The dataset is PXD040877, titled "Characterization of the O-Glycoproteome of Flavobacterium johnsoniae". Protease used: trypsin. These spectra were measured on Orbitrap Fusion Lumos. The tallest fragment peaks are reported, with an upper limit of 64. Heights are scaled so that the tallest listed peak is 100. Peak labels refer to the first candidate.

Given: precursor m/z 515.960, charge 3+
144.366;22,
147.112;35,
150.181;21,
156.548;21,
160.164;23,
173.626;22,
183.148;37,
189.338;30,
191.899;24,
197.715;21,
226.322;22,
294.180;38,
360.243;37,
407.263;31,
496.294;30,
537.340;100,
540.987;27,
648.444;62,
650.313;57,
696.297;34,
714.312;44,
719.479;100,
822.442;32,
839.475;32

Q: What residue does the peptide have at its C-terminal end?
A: K = lysine.

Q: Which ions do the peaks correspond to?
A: y1 +K (147.112), y2 +F (294.180), y3 +I (407.263), y5 +LK (648.444), y6 +A (719.479), y6++ (360.243), y10++ (537.340), b7 (714.312), b7-CH4SO (650.313), b7-H2O (696.297)

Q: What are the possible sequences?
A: M[Oxidation]PIDPGSIALKIFK
Reliability: 99%

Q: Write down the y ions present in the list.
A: y1, y2, y3, y5, y6 and y10.

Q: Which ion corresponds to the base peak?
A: The signal at m/z 719.479 corresponds to y6, namely the last 6 residues (ALKIFK), charge 1+.

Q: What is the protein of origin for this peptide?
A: DUF3754 domain-containing protein (Fjoh_1825, A5FIW5), residues 181 to 194.

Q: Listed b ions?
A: b7.